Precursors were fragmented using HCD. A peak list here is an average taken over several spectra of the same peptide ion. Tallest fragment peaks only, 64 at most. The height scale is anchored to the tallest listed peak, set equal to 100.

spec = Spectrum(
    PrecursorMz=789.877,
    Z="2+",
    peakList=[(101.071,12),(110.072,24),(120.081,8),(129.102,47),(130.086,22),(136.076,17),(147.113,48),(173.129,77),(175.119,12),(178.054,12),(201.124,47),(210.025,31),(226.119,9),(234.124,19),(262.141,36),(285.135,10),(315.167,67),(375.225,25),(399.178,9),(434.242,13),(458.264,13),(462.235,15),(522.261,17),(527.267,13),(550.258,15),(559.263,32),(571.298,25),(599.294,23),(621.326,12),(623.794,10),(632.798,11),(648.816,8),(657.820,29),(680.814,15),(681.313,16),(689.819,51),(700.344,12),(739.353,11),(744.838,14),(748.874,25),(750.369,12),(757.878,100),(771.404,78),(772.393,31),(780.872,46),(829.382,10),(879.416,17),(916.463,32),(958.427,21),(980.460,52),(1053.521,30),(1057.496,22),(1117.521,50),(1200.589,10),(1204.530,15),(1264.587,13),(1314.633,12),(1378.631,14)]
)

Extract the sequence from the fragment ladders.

The precursor, m/z 789.877 with charge state 2+, has neutral mass 1577.739 Da.

y series | from C-terminus | start H2O + H+ (19.018):
y1 147.113: +128.095 = K
y2 262.141: +115.028 = D
y3 375.225: +113.084 = L/I
y4 522.261: +147.036 = M(+15.99)
y5 621.326: +99.065 = V
y6 750.369: +129.043 = E
y7 879.416: +129.047 = E
y8 980.460: +101.044 = T
y9 1117.521: +137.061 = H
y10 1264.587: +147.066 = F
y11 1378.631: +114.044 = N
Final y -> MH+: 200.12 = possibly L/I + S, or T + V (order not shown)

b ions: N-terminus first, starting mass one proton (1.007):
b2 201.124: +200.117 = possibly L/I + S, or T + V (order not shown)
b3 315.167: +114.043 = N
b4 462.235: +147.068 = F
b5 599.294: +137.059 = H
b6 700.344: +101.050 = T
b7 829.382: +129.038 = E
b8 958.427: +129.045 = E
b9 1057.496: +99.069 = V
b10 1204.530: +147.034 = M(+15.99)
Gap from the last b ion to MH+ - H2O: 356.21 = an unresolved gap

Putting the steps together: <200.117>NFHTEEVM(ox)LDK. This is not a full sequence. L stands for leucine or isoleucine, which have the same mass.

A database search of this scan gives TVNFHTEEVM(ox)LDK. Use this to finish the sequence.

200.117 Da is TV, whose residues add up to 200.116.
The whole peptide comes to 1577.740 Da, against 1577.739 measured.

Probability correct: 99%
Peak assignments: 110.072 is imm(H), 120.081 is imm(F), 129.102 is y1-H2O, 130.086 is y1-NH3, 147.113 is y1, 173.129 is a2, 201.124 is b2, 262.141 is y2, 285.135 is internal-FH, 315.167 is b3, 375.225 is y3, 399.178 is internal-NFH, 434.242 is a4, 458.264 is y4-CH4SO, 462.235 is b4, 522.261 is y4, 527.267 is y9-CH4SO^2, 550.258 is y9-H2O^2, 559.263 is y9^2, 571.298 is a5, 599.294 is b5, 621.326 is y5, 623.794 is y10-H2O^2, 632.798 is y10^2, 657.820 is y11-CH4SO^2, 680.814 is y11-H2O^2, 681.313 is y11-NH3^2, 689.819 is y11^2, 700.344 is b6, 739.353 is y12^2, 750.369 is y6, 757.878 is parent-CH4SO^2, 780.872 is parent-H2O^2, 829.382 is b7, 879.416 is y7, 916.463 is y8-CH4SO, 958.427 is b8, 980.460 is y8, 1053.521 is y9-CH4SO, 1057.496 is b9, 1117.521 is y9, 1200.589 is y10-CH4SO, 1204.530 is b10, 1264.587 is y10, 1314.633 is y11-CH4SO, 1378.631 is y11